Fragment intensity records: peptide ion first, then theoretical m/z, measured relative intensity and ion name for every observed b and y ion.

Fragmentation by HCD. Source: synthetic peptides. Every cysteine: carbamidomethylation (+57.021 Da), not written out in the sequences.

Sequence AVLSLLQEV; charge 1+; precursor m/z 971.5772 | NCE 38
118.086: 18% [y1];
171.113: 100% [b2];
247.129: 2% [y2];
284.197: 53% [b3];
371.229: 47% [b4];
375.187: 4% [y3];
484.313: 16% [b5];
597.397: 2% [b6]

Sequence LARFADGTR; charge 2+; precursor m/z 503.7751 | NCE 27
175.119: 18% [y1];
185.128: 4% [b2];
333.188: 100% [y3];
341.230: 7% [b3];
411.714: 3% [y7^2];
416.719: 1% [b8^2];
447.233: 4% [y8^2];
448.215: 4% [y4];
519.252: 6% [y5];
559.335: 2% [b5];
666.321: 14% [y6];
674.362: 98% [b6];
731.383: 3% [b7];
822.422: 1% [y7];
832.431: 11% [b8]

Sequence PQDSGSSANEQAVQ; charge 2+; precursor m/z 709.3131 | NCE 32
147.076: 100% [y1];
226.119: 10% [b2];
246.145: 41% [y2];
317.182: 5% [y3];
341.146: 18% [b3];
428.178: 6% [b4];
445.241: 3% [y4];
485.199: 6% [b5];
572.231: 13% [b6];
659.263: 9% [b7];
730.300: 17% [b8];
844.343: 22% [b9];
973.386: 15% [b10];
1101.444: 10% [b11];
1172.481: 17% [b12];
1271.550: 4% [b13]

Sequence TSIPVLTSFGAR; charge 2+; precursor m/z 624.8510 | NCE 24
175.119: 1% [y1];
189.087: 6% [b2];
246.156: 1% [y2];
302.171: 4% [b3];
303.178: 1% [y3];
399.224: 1% [b4];
450.246: 1% [y4];
474.269: 100% [y9^2];
498.292: 1% [b5];
530.811: 13% [y10^2];
537.278: 3% [y5];
611.376: 1% [b6];
638.326: 9% [y6];
712.424: 1% [b7];
751.410: 13% [y7];
850.478: 4% [y8];
947.531: 74% [y9];
1060.615: 1% [y10];
1074.583: 1% [b11];
1147.647: 1% [y11]

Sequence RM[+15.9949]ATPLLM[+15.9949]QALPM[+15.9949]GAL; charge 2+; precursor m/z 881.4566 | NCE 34
132.102: 2% [y1];
203.139: 1% [y2];
260.160: 2% [y3];
304.144: 1% [b2];
375.181: 2% [b3];
407.196: 7% [y4];
473.746: 13% [b8^2];
476.229: 14% [b4];
504.249: 100% [y5];
537.775: 7% [b9^2];
573.294: 17% [b10^2];
617.333: 5% [y6];
629.836: 1% [b11^2];
686.365: 13% [b6];
799.449: 18% [b7];
946.485: 7% [b8];
1074.543: 1% [b9];
1145.581: 5% [b10];
1258.665: 20% [b11]

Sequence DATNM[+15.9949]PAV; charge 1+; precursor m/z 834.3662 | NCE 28
187.071: 3% [b2];
286.176: 48% [y3];
288.119: 3% [b3];
402.162: 22% [b4];
433.212: 28% [y4];
547.254: 5% [y5];
549.197: 100% [b5];
646.250: 3% [b6];
648.302: 3% [y6];
717.287: 11% [b7]

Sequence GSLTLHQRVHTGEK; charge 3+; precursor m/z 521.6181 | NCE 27
145.061: 7% [b2];
147.113: 6% [y1];
258.145: 4% [b3];
276.155: 1% [y2];
333.177: 2% [y3];
359.193: 6% [b4];
413.730: 3% [y7^2];
434.225: 4% [y4];
447.251: 2% [b8^2];
472.277: 1% [b5];
477.759: 14% [y8^2];
496.785: 1% [b9^2];
546.289: 43% [y9^2];
565.315: 3% [b10^2];
571.283: 3% [y5];
602.831: 38% [y10^2];
609.336: 2% [b6];
615.839: 1% [b11^2];
644.349: 10% [b12^2];
653.355: 100% [y11^2];
670.352: 1% [y6];
708.871: 19% [b13^2];
709.897: 42% [y12^2];
737.394: 1% [b7];
753.413: 1% [y13^2];
826.453: 1% [y7];
954.512: 1% [y8];
992.564: 1% [b9]

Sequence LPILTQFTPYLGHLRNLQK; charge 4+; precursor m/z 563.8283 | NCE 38
147.113: 23% [y1];
211.144: 38% [b2];
275.171: 6% [y2];
324.228: 34% [b3];
388.255: 3% [y3];
437.312: 16% [b4];
446.926: 15% [y11^3];
454.775: 8% [y7^2];
483.286: 16% [y8^2];
502.298: 4% [y4];
538.360: 9% [b5];
539.828: 32% [y9^2];
621.359: 33% [y10^2];
622.353: 7% [b16^3];
658.399: 11% [y5];
666.419: 37% [b6];
669.886: 100% [y11^2];
720.410: 8% [y12^2];
771.484: 13% [y6];
813.487: 9% [b7];
908.542: 13% [y7];
965.564: 29% [y8];
1078.648: 18% [y9];
1241.711: 6% [y10]

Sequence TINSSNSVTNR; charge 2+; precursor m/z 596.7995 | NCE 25
175.119: 2% [y1];
215.139: 48% [b2];
289.162: 3% [y2];
329.182: 14% [b3];
390.210: 16% [y3];
416.214: 7% [b4];
432.712: 2% [y8^2];
489.278: 6% [y4];
489.734: 36% [y9^2];
503.246: 1% [b5];
546.276: 8% [y10^2];
576.310: 12% [y5];
617.289: 2% [b6];
690.353: 17% [y6];
704.321: 1% [b7];
777.385: 26% [y7];
803.389: 1% [b8];
864.417: 27% [y8];
978.460: 100% [y9]

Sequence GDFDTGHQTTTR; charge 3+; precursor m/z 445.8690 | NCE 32
173.056: 20% [b2];
175.119: 27% [y1];
276.167: 10% [y2];
372.193: 68% [y6^2];
377.214: 11% [y3];
400.704: 36% [y7^2];
451.228: 83% [y8^2];
478.262: 58% [y4];
508.741: 79% [y9^2];
582.276: 23% [y10^2];
606.321: 100% [y5];
743.379: 15% [y6];
800.401: 27% [y7];
901.449: 13% [y8]

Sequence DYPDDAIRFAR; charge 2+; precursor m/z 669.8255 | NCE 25
175.119: 3% [y1];
246.156: 1% [y2];
279.098: 1% [b2];
331.708: 1% [y5^2];
367.227: 13% [y6^2];
376.150: 1% [b3];
393.224: 1% [y3];
424.741: 14% [y7^2];
482.254: 1% [y8^2];
491.177: 1% [b4];
530.780: 10% [y9^2];
549.326: 1% [y4];
606.204: 1% [b5];
612.312: 100% [y10^2];
662.410: 1% [y5];
677.241: 1% [b6];
733.447: 1% [y6];
848.474: 1% [y7];
963.501: 1% [y8];
1060.553: 1% [y9];
1093.495: 1% [b9];
1164.532: 1% [b10]

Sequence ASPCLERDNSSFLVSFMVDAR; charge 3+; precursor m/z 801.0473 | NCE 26
159.076: 3% [b2];
175.119: 14% [y1];
246.156: 18% [y2];
361.183: 4% [y3];
413.200: 2% [y7^2];
460.251: 16% [y4];
565.748: 3% [b10^2];
591.292: 26% [y5];
682.799: 17% [b12^2];
738.360: 40% [y6];
739.341: 32% [b13^2];
788.875: 5% [b14^2];
825.392: 100% [y7];
924.461: 51% [y8];
1037.545: 22% [y9];
1073.506: 5% [y18^2];
1122.033: 5% [y19^2];
1364.590: 12% [b12]

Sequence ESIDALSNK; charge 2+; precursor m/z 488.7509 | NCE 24
147.113: 5% [y1];
217.082: 12% [b2];
261.156: 10% [y2];
324.172: 2% [y6^2];
330.166: 2% [b3];
348.188: 63% [y3];
380.714: 17% [y7^2];
424.230: 2% [y8^2];
445.193: 2% [b4];
461.272: 54% [y4];
516.230: 1% [b5];
532.309: 44% [y5];
629.314: 5% [b6];
647.336: 100% [y6];
760.420: 27% [y7];
847.452: 7% [y8]

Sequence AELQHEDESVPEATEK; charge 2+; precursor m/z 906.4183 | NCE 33
147.113: 24% [y1];
201.087: 32% [b2];
276.155: 12% [y2];
314.171: 12% [b3];
377.203: 23% [y3];
448.240: 23% [y4];
579.289: 22% [b5];
674.336: 100% [y6];
685.807: 36% [y12^2];
708.331: 24% [b6];
749.836: 7% [y13^2];
806.378: 16% [y14^2];
823.358: 12% [b7];
860.436: 12% [y8];
952.401: 13% [b8];
1039.433: 20% [b9];
1104.505: 18% [y10];
1138.501: 32% [b10];
1233.548: 14% [y11];
1370.607: 17% [y12]